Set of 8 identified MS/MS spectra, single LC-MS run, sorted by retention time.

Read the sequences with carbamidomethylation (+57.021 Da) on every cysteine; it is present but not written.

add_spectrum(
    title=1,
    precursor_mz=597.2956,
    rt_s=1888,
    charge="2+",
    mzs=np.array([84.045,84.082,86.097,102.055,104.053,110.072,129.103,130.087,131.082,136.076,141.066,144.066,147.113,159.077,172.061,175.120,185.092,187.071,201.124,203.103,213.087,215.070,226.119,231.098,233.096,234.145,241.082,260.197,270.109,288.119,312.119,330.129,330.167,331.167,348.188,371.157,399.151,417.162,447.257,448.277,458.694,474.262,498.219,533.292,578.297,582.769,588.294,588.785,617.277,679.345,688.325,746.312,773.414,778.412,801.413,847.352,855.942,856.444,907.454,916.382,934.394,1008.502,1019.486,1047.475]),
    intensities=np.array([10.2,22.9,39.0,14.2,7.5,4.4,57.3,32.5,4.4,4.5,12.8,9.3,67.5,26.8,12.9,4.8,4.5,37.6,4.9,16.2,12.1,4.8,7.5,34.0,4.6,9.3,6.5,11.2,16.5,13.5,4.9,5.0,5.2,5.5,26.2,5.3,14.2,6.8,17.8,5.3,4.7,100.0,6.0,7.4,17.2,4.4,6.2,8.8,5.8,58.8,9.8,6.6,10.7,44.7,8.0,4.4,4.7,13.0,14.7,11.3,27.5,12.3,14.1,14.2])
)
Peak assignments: y(1)+ +K 147.11, y(2)+ +I 260.20, y(4)+ +TS 448.28, y(8)++ 474.26, b(5)+ 617.28, b(6)+ +E 746.31, b(8)+ +TS 934.39, b(9)+ +I 1047.48, y(1)-H2O+ 129.10, y(1)-NH3+ 130.09, b(8)-H2O+ 916.38, b(8)-H2O++ 458.69, a(9)+ 1019.49, p-H2O++ 588.29, p-NH3++ 588.79, Imm-E-H2O 84.05, Imm-K-NH3 84.08, Imm-L/I 86.10, Imm-E 102.06, Imm-M 104.05
Call: MDVRDETSIK - confident
Likely interfering peptide: GETEVTMVNSK, charge 2, m/z 597.78; its peaks: b(2)+ 187.07, y(2)+ 234.15, b(3)+ 288.12, y(3)+ 348.19, b(4)+ 417.16, y(4)+ 447.26, y(5)+ 578.30, y(6)+ 679.35, y(7)+ 778.41, y(8)+ 907.45, y(9)+ 1008.50

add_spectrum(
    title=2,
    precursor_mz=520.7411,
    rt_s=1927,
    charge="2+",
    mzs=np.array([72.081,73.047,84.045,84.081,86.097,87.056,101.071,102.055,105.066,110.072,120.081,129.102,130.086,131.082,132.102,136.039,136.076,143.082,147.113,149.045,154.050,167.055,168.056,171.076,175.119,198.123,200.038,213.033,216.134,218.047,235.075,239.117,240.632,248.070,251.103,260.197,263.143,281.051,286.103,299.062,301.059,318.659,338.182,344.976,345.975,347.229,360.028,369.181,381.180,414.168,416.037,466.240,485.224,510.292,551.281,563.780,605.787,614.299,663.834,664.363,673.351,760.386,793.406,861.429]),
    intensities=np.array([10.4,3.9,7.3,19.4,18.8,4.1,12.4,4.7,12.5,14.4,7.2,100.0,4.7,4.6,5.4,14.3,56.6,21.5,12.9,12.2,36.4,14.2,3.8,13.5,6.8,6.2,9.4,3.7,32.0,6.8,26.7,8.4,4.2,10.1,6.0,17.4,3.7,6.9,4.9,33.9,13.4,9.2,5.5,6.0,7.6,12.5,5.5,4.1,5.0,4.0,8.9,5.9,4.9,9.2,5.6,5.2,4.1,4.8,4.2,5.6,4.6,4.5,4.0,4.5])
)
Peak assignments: y(1)+ +K 147.11, y(3)+ +SM[+15.9949] 381.18, y(5)+ +GI 551.28, y(6)+ +L 664.36, y(7)+ +E 793.41, b(2)+ +SC 248.07, y(1)-H2O+ 129.10, y(1)-NH3+ 130.09, Imm-E-H2O 84.05, Imm-K-NH3 84.08, Imm-L/I 86.10, Imm-E 102.06
Call: SCELGISM[+15.9949]K - probable
Likely interfering peptide: SM[+15.9949]VTHQTSYYSKL, charge 3, m/z 520.92; its peaks: y(1)+ 132.10, b(2)+ 235.08, y(2)+ 260.20, y(3)+ 347.23, y(4)+ 510.29, y(5)+ 673.35, y(6)+ 760.39, y(7)+ 861.43

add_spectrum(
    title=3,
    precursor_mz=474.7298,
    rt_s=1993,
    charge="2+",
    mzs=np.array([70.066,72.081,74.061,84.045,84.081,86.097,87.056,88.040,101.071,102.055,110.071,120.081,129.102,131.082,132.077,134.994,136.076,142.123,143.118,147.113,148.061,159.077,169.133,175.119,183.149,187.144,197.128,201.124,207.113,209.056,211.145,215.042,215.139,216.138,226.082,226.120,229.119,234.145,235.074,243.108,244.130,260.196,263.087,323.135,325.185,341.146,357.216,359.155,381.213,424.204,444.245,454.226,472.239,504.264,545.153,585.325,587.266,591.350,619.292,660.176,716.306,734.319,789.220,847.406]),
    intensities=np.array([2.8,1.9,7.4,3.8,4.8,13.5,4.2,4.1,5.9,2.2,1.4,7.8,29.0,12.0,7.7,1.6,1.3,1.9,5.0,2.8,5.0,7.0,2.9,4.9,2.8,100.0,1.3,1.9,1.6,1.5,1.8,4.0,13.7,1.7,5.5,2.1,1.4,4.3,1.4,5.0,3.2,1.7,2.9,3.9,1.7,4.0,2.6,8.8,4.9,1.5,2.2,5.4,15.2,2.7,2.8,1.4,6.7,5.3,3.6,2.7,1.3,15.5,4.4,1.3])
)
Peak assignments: y(1)+ +E 148.06, y(2)+ +D 263.09, y(4)+ +KI 504.26, y(5)+ +D 619.29, y(6)+ +D 734.32, y(7)+ +L 847.41, y(7)++ 424.20, b(2)+ +TL 215.14, y(6)-H2O+ 716.31, b(2)-H2O+ 197.13, a(1)+ 74.06, a(2)+ 187.14, int. LD-CO 201.12, int. LD 229.12, int. DK 244.13, int. DKI 357.22, int. DDK 359.16, int. LDDK 472.24, Imm-E-H2O 84.05, Imm-K-NH3 84.08, Imm-L/I 86.10, Imm-D 88.04, Imm-E 102.06
Call: TLDDKIDE - confident

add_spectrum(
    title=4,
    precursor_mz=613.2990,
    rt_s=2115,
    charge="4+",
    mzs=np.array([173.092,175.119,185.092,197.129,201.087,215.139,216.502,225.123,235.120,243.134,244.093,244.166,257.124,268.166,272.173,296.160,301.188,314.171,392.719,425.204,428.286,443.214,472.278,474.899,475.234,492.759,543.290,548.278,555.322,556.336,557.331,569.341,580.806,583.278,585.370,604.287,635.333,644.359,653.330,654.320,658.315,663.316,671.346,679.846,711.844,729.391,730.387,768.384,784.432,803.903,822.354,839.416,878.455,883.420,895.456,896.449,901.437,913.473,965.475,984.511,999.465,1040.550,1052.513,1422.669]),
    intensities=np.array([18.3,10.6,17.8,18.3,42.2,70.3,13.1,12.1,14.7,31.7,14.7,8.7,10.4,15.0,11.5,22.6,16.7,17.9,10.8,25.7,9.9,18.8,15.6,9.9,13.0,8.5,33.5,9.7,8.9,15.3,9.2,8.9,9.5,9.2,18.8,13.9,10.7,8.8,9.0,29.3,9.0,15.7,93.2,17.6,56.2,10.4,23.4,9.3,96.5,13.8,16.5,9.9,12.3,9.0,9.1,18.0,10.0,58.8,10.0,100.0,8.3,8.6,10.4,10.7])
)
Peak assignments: y(11)++ 663.32, y(12)+ +P 1422.67, y(12)++ 711.84, y(12)+++ 474.90, y(13)++ +L 768.38, y(14)++ +A 803.90, y(15)++ +A 839.42, y(16)++ +N 896.45, y(11)-H2O++ 654.32, y(12)-CH4SO++ 679.85, b(3)-H2O+ 244.09, y(12)+++ M+1 475.23
Call: SSSPSAAANAALPHQSLEHAM[+15.9949]QTK - probable
Likely interfering peptide: ELAEIQNQGPK, charge 2, m/z 613.82; its peaks: b(2)+ 243.13, y(2)+ 244.17, y(3)+ 301.19, b(3)+ 314.17, b(4)+ 443.21, y(5)+ 543.29, y(6)+ 671.35, y(7)+ 784.43, y(8)+ 913.47, y(9)+ 984.51

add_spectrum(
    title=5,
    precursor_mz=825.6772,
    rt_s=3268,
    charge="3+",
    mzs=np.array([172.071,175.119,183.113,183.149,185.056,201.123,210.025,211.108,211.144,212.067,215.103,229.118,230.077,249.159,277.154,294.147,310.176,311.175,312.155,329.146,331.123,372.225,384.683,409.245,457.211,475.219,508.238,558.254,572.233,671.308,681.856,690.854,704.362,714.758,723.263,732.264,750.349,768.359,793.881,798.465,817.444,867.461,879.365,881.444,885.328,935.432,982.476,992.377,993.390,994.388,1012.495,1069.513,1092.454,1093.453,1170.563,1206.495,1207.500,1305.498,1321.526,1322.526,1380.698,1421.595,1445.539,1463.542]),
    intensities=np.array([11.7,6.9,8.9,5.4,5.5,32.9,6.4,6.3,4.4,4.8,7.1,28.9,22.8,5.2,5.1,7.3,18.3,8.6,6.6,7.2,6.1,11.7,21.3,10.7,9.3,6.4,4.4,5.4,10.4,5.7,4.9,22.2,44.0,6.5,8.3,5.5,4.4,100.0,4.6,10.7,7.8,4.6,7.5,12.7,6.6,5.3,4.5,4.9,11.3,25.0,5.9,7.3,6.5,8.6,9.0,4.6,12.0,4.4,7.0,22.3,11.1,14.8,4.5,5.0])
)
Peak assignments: y(2)+ +M[+15.9949]K 294.15, y(3)+ +Y 457.21, y(4)+ +D 572.23, y(5)+ +V 671.31, y(6)+ +P 768.36, y(6)++ 384.68, y(7)+ +I 881.44, y(8)+ +M 1012.50, b(2)+ +DN 230.08, b(3)+ +T 331.12, b(13)+ 1463.54, b(13)++ 732.26, y(4)-CH4SO+ 508.24, y(6)-CH4SO+ 704.36, y(6)-H2O+ 750.35, y(7)-CH4SO+ 817.44, b(2)-H2O+ 212.07, b(13)-H2O+ 1445.54, b(13)-H2O++ 723.26, int. PVD 312.16, int. ETMI 475.22
Call: DNTGDEEDNKDETMIPVDYM[+15.9949]K - probable

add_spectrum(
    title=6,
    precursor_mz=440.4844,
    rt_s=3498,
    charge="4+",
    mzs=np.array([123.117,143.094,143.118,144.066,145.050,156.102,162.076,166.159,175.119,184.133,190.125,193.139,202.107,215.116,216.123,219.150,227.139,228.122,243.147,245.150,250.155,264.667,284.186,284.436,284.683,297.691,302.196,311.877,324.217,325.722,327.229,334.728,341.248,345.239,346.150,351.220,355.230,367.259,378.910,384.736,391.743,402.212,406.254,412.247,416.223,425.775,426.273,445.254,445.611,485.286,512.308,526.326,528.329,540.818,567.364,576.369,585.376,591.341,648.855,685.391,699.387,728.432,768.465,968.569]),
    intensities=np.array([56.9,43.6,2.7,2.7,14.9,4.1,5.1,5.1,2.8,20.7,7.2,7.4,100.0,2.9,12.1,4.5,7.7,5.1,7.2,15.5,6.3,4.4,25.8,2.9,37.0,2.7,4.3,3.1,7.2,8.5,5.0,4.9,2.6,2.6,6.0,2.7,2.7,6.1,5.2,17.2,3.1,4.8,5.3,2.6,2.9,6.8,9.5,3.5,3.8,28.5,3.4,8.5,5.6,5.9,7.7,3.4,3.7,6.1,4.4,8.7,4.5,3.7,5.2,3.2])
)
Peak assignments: y(1)+ +R 175.12, y(6)++ 412.25, y(8)++ +SL 512.31, y(9)++ +G 540.82, y(10)++ +T 591.34, y(11)++ +D 648.86, a(2)+ 219.15
Call: VFDTDTGSLLHELRR - probable

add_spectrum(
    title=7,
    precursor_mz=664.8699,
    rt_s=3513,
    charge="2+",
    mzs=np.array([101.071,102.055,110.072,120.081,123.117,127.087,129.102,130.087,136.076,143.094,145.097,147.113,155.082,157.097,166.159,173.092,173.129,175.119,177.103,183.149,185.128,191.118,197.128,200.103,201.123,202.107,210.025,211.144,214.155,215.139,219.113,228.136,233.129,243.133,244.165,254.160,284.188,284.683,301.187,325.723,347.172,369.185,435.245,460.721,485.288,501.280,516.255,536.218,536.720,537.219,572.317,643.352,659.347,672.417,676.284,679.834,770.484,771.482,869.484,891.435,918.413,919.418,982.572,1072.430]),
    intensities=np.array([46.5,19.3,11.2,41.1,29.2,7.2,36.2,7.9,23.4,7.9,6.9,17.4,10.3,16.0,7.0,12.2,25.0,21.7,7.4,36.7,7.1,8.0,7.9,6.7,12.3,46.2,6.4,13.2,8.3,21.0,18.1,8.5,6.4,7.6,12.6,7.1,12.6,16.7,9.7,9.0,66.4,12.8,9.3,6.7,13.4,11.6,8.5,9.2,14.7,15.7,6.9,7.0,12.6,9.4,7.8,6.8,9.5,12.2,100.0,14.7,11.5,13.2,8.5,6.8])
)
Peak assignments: y(1)+ +R 175.12, y(4)+ +PTQ 501.28, y(5)+ +A 572.32, y(6)+ +S 659.35, y(8)+ +PL 869.48, y(8)++ 435.25, y(9)+ +L 982.57, b(2)+ +FA 219.11, b(3)+ +Q 347.17, a(2)+ 191.12, Imm-Q 101.07, Imm-F 120.08
Call: FAQLPLSAPTQR - confident

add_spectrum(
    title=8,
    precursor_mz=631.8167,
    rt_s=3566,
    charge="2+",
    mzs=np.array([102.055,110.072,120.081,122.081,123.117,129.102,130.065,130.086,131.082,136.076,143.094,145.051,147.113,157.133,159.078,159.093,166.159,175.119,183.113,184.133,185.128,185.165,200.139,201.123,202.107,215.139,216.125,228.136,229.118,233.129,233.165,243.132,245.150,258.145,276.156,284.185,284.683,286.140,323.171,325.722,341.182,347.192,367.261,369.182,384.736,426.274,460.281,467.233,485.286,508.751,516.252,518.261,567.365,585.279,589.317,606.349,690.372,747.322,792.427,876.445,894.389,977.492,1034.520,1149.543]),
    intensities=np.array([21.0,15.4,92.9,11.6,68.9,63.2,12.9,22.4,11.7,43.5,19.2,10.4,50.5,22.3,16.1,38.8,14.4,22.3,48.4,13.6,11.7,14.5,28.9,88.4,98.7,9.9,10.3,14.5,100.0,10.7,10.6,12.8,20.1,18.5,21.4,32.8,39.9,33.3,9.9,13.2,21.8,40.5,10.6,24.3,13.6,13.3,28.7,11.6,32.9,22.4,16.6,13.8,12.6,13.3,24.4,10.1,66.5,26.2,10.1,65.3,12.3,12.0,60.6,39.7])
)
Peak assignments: y(1)+ +K 147.11, y(2)+ +E 276.16, y(3)+ +A 347.19, y(4)+ +L 460.28, y(5)+ +E 589.32, y(6)+ +T 690.37, y(7)+ +W 876.45, y(8)+ +T 977.49, y(9)+ +G 1034.52, y(10)+ +D 1149.54, b(2)+ +LD 229.12, b(3)+ +G 286.14, y(1)-H2O+ 129.10, y(1)-NH3+ 130.09, y(9)-H2O++ 508.75, a(2)+ 201.12, a(3)+ 258.15, int. GT-CO 131.08, int. LA-CO 157.13, int. GT 159.08, int. LA 185.13, int. EL-CO 215.14, int. EL 243.13, Imm-E 102.06, Imm-W 159.09
Call: LDGTWTELAEK - confident

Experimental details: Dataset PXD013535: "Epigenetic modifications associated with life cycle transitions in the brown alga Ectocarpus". Species of origin: Ectocarpus siliculosus. Digestion protease: trypsin. Tandem mass spectra were obtained on Q Exactive HF-X by means of HCD fragmentation.